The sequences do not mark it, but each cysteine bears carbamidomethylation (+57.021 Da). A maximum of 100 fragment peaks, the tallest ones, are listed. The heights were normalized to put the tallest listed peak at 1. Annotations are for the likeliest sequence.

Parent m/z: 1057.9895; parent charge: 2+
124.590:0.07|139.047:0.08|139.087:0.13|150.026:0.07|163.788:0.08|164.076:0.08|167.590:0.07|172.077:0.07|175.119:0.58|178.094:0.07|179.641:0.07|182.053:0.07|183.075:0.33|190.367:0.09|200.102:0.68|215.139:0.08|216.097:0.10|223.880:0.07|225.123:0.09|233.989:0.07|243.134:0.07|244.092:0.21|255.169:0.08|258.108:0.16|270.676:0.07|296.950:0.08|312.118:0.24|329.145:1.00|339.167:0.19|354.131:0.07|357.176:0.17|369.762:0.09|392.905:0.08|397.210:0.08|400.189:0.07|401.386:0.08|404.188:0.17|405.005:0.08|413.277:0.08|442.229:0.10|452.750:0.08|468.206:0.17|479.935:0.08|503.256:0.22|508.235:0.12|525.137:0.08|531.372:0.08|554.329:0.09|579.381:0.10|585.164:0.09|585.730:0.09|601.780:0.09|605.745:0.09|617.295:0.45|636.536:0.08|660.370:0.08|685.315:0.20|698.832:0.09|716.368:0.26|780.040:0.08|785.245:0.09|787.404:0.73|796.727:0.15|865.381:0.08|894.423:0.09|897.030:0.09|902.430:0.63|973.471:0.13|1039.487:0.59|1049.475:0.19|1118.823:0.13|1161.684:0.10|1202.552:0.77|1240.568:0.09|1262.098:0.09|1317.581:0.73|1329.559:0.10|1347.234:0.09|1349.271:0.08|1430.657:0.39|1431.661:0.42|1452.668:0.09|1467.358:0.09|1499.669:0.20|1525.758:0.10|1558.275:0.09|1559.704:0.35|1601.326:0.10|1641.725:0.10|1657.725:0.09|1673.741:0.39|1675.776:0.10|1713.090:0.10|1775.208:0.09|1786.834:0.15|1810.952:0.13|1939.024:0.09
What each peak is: y1 +R = 175.12, y3 +ND = 404.19, y4 +V = 503.26, y5 +N = 617.30, y6 +V = 716.37, y7 +A = 787.40, y8 +D = 902.43, y9 +H = 1039.49, y10 +Y = 1202.55, y10++ = 601.78, y11 +D = 1317.58, y12 +L = 1430.66, y13 +E = 1559.70, y14 +N = 1673.74, y15 +L = 1786.83, b2 +AQ = 200.10, b3 +E = 329.15, b4 +L = 442.23, b6 +NE = 685.32, b2-NH3 = 183.08, b3-NH3 = 312.12, prec-NH3++ = 1049.48, internal EL-CO = 215.14, internal NE-CO = 216.10, internal EL-H2O = 225.12, internal EL = 243.13, internal NE = 244.09, internal QE = 258.11, internal ELN-H2O = 339.17, internal ELN = 357.18, y12 iso1 = 1431.66
First choice: AQELNELDYHDAVNVNDR
Conf.: confident, 99%
Could also be: none
Molecular formula: C88H135N27O34
Mass error: -1.0 ppm
Bond coverage: 15 of 17
Protein match: Alpha-actinin-2 (ACTN2, P35609)
Measured neutral mass: 2113.964 Da

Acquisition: The sample under study is from Homo sapiens. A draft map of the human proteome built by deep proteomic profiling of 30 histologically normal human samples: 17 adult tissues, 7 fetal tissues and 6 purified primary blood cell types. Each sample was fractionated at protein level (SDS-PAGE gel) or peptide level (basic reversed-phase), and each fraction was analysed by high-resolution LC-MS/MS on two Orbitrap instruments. Sample conditions: clinical group: histologically normal; time: adult; material: heart; extract: basic reversed-phase peptide fractionation; method: basic reversed-phase fractionation, LTQ Orbitrap Elite; fraction: 10. Fragmented using HCD.